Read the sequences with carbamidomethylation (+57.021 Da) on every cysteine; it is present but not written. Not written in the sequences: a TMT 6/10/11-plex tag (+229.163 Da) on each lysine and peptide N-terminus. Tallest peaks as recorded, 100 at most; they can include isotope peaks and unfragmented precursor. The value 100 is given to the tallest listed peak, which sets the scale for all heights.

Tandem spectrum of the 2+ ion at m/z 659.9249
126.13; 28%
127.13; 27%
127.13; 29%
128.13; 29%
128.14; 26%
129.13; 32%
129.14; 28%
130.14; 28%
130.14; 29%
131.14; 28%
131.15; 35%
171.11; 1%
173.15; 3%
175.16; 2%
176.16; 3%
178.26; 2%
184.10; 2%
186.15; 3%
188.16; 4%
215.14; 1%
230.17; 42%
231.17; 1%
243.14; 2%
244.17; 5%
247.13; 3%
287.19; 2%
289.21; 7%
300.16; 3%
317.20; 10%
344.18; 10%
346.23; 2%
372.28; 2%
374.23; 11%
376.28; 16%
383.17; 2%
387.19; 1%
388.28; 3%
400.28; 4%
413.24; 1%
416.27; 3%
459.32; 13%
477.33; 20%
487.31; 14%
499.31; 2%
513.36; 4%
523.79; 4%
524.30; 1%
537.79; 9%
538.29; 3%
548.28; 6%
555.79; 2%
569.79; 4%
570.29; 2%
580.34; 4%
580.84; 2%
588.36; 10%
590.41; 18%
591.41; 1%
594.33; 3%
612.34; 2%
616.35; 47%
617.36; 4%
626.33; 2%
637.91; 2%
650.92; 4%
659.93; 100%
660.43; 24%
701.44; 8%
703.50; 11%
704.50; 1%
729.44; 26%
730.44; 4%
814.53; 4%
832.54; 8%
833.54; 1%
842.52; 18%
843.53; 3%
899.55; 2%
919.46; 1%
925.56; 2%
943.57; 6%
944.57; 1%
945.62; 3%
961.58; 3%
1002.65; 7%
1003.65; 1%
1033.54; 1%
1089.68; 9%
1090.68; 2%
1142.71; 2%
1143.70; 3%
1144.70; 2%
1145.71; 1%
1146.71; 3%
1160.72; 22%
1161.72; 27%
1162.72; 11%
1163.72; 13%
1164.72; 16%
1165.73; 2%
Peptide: SGLEILTK - 99%
Calculated monoisotopic mass: 1317.8273 Da
Bonds covered: 7 of 7
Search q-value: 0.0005
Protein: Dihydrolipoyl dehydrogenase (Dhaf_4074, B8FT67)
Position in protein: 225-232
Identified fragments:
376.28  y1
477.33  y2
590.41  y3
703.50  y4
832.54  y5
945.62  y6
1002.65  y7
317.20  b1
374.23  b2
487.31  b3
616.35  b4
729.44  b5
842.52  b6
943.57  b7
814.53  y5-H2O
925.56  b7-H2O
289.21  a1
346.23  a2
459.32  a3
588.36  a4
701.44  a5
650.92  parent-H2O++
659.93  parent++
171.11  internal-GL
215.14  internal-LT
243.14  internal-LE
300.16  internal-GLE
413.24  internal-GLEI
230.17  tag ion
126.13  reporter ion
127.13  reporter ion
127.13  reporter ion
128.13  reporter ion
128.14  reporter ion
129.13  reporter ion
129.14  reporter ion
130.14  reporter ion
130.14  reporter ion
131.14  reporter ion
131.15  reporter ion
231.17  tag ion isotope
591.41  y3 isotope
617.36  b4 isotope
660.43  parent++ isotope
704.50  y4 isotope
730.44  b5 isotope
833.54  y5 isotope
843.53  b6 isotope
944.57  b7 isotope
1003.65  y7 isotope

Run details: This sample is of Desulfitobacterium hafniense DCB-2 origin. Conditions of this sample: strain: DCB-2; material: cells; extract: OFF-Gel peptide fraction; fraction: 07. Digestion of the proteins employed trypsin. The instrument was Orbitrap Fusion Lumos, and the fragmentation method was HCD.